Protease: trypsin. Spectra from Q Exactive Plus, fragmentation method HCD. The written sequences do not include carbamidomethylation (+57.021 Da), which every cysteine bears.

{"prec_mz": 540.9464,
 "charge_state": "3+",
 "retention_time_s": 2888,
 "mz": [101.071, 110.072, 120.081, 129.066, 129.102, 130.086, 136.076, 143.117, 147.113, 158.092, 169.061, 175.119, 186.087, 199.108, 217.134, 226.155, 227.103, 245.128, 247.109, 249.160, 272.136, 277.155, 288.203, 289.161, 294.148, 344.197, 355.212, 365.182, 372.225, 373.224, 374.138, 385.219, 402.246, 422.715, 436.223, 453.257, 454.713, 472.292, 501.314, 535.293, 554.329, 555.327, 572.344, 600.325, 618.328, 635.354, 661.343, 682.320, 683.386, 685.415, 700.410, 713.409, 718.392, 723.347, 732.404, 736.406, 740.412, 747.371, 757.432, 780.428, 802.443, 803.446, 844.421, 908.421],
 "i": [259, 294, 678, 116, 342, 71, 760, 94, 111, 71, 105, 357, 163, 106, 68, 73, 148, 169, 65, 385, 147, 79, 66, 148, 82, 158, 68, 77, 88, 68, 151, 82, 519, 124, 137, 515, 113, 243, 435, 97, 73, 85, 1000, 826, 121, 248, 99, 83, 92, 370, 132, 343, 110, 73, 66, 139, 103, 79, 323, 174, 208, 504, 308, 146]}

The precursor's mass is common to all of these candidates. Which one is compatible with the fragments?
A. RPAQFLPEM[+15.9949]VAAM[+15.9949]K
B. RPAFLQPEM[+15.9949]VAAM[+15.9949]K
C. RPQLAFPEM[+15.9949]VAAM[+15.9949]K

A, peptide RPAQFLPEM[+15.9949]VAAM[+15.9949]K.

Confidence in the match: 0.99
Ions assigned:
immonium Q: 101.071
immonium F: 120.081
y1-H2O: 129.102
y1-NH3: 130.086
y1: 147.113
y2: 294.148
y3: 365.182
y4-CH4SO: 372.225
internal PEM[+15.9949]: 374.138
y8-CH4SO^2: 422.715
y4: 436.223
b4: 453.257
y8^2: 454.713
y5: 535.293
b5: 600.325
y6-CH4SO: 618.328
y6: 682.320
a6: 685.415
b6: 713.409
y7-CH4SO: 747.371
y8-CH4SO: 844.421
y8: 908.421
Probable second peptide in the scan: KPFVYTQGQAVLNR [z=3] - y1 175.119, b2 226.155, y2 289.161, b3 373.224, y3 402.246, b4 472.292, y4 501.314, b5 635.354, y6 700.410, b6 736.406, y7 757.432